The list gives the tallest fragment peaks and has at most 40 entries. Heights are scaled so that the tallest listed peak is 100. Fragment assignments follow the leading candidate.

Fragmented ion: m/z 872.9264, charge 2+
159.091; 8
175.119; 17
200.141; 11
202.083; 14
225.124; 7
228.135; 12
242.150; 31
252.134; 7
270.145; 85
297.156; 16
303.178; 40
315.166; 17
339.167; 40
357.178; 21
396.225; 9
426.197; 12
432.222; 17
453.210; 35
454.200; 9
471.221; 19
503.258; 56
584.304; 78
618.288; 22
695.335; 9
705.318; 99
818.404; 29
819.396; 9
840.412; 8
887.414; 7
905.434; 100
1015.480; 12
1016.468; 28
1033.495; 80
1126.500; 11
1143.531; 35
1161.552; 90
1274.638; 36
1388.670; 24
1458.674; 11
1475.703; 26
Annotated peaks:
* 175.119 = y1+ +R
* 303.178 = y2+ +Q
* 432.222 = y3+ +E
* 503.258 = y4+ +A
* 618.288 = y5+ +D
* 705.318 = y6+ +S
* 818.404 = y7+ +I
* 905.434 = y8+ +S
* 1033.495 = y9+ +Q
* 1161.552 = y10+ +Q
* 1274.638 = y11+ +L
* 1388.670 = y12+ +N
* 1475.703 = y13+ +S
* 270.145 = b2+ +[Formyl]-QI
* 357.178 = b3+ +S
* 471.221 = b4+ +N
* 584.304 = b5+ +L
* 1015.480 = y9-H2O+
* 1016.468 = y9-NH3+
* 1143.531 = y10-H2O+
* 1458.674 = y13-NH3+
* 252.134 = b2-H2O+
* 339.167 = b3-H2O+
* 453.210 = b4-H2O+
* 695.335 = b6-NH3+
* 242.150 = a2+
* 200.141 = int. NL-CO
* 202.083 = int. SN
* 228.135 = int. NL
* 297.156 = int. ISN-H2O
* 315.166 = int. ISN
Possible sequences: {"[Formyl]-QISNLQQSISDAEQR": "highly likely, 90%"}
Mods: formylation on the N-terminus; Calculated mass: 1743.8388 Da; Mass error: -0.3 ppm; Share of listed intensity explained: 93%; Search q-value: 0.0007; Source protein: Keratin, type II cytoskeletal 1 (KRT1, P04264); Residues: 418-432; Organism: Homo sapiens; Measured neutral mass: 1743.838 Da; Residues whose order the peaks leave open: Q1-I2

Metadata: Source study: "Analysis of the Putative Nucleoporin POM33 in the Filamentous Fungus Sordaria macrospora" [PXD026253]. Species sampled: Sordaria macrospora. The study asks which proteins interact with the putative nucleoporin POM33 in Sordaria macrospora, and whether it anchors the STRIPAK complex. TagRFP-T pulldowns from a POM33-TagRFP-T complemented deletion strain were compared with a free TagRFP-T control strain, with three biological replicates in two independent experiments, followed by label-free quantification. Sample details: material: mycelium; medium: biomalt maize medium (BMM), liquid; time: 3 days growth; extract: anti-TagRFP-T pulldown, in-gel tryptic digest. For digestion, trypsin was used. Measurements were performed with Q Exactive HF as the instrument. Fragments with a clear isotope pattern were recalculated as singly charged ions.